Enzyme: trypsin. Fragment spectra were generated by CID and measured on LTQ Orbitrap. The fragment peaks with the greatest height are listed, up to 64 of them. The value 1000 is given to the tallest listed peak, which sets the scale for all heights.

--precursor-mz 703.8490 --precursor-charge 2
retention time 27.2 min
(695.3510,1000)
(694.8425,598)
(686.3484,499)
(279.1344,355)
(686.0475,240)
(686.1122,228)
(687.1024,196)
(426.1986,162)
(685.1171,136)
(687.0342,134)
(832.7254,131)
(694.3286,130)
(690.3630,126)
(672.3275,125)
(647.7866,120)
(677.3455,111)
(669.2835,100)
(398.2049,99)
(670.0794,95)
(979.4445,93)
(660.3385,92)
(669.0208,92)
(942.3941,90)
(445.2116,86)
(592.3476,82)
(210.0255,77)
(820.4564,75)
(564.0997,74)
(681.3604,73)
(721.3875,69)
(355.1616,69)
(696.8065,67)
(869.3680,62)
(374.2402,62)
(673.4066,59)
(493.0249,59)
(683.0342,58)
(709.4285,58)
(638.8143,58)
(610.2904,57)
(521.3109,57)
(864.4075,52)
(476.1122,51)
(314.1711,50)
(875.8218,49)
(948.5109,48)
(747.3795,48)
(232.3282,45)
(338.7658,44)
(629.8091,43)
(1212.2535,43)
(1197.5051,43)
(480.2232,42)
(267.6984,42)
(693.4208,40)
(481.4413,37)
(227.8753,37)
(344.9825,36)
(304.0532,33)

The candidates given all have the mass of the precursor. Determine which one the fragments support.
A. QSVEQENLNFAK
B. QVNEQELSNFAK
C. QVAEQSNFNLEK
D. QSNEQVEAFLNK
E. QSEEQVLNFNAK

QSNEQVEAFLNK, candidate D. The b and y ions that match come to 1 for A, 0 for B, 0 for C, 6 for D and 0 for E.

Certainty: high, 99%
Matched peaks:
374.2402: y3
521.3109: y4
592.3476: y5
669.2835: b6-NH3
694.8425: precursor-H2O(2+)
721.3875: y6
820.4564: y7
869.3680: b8-NH3
948.5109: y8